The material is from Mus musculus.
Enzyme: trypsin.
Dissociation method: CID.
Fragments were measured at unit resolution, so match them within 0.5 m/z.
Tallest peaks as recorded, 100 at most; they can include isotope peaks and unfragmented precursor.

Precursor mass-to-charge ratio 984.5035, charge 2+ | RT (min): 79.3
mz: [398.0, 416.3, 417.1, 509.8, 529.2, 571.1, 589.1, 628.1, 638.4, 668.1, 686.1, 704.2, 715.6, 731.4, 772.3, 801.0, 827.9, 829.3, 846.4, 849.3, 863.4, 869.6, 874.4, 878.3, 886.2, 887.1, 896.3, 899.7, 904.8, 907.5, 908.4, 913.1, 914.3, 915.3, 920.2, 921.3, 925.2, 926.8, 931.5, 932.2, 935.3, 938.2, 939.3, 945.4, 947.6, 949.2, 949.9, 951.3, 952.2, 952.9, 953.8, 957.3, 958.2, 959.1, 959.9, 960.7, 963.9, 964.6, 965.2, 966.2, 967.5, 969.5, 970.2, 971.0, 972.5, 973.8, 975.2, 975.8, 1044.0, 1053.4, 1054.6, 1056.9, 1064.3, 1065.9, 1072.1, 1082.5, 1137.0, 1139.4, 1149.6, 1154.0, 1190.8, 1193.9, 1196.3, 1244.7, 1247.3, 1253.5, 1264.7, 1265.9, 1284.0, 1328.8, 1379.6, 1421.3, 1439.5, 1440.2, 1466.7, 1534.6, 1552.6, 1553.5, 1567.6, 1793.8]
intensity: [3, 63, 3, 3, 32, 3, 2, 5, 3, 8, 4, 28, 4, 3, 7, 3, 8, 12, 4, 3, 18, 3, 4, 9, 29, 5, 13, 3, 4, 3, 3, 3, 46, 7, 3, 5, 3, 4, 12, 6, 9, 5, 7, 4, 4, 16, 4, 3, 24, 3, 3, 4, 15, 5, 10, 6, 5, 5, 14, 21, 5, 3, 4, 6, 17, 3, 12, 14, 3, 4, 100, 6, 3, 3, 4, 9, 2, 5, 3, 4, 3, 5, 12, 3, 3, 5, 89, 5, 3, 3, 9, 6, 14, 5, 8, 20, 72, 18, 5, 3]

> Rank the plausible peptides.
LEASTSDPLPAGGGSVLPGSR (0.99)

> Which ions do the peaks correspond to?
398.0: y4-18 | 416.3: y4 | 417.1: y4 13C | 529.2: y5 | 571.1: b6-18 | 589.1: b6 | 628.1: y6 | 686.1: b7-18 | 704.2: b7 | 772.3: y8 | 829.3: y9 | 863.4: y19^2+ | 886.2: y10 | 887.1: y10 13C | 896.3: b9-18 | 914.3: b9 | 915.3: b9 13C | 939.3: y11-18 | 957.3: y11 | 975.2: precursor-18^2+ | 1054.6: y12 | 1064.3: b11-18 | 1082.5: b11 | 1139.4: b12 | 1149.6: y13-18 | 1196.3: b13 | 1253.5: b14 | 1264.7: y14 | 1379.6: y15 | 1439.5: b16 | 1466.7: y16 | 1534.6: b17-18 | 1552.6: b17 | 1553.5: b17 13C | 1567.6: y17 | 1793.8: b20

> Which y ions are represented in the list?
y4, y5, y6, y8, y9, y10, y11, y12, y14, y15, y16, y17 and y19.

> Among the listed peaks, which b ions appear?
b6, b7, b9, b11, b12, b13, b14, b16, b17 and b20.

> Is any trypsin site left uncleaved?
Missed sites: 0.

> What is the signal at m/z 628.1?
That peak, m/z 628.1, is y6: the last 6 residues (VLPGSR), charge 1+.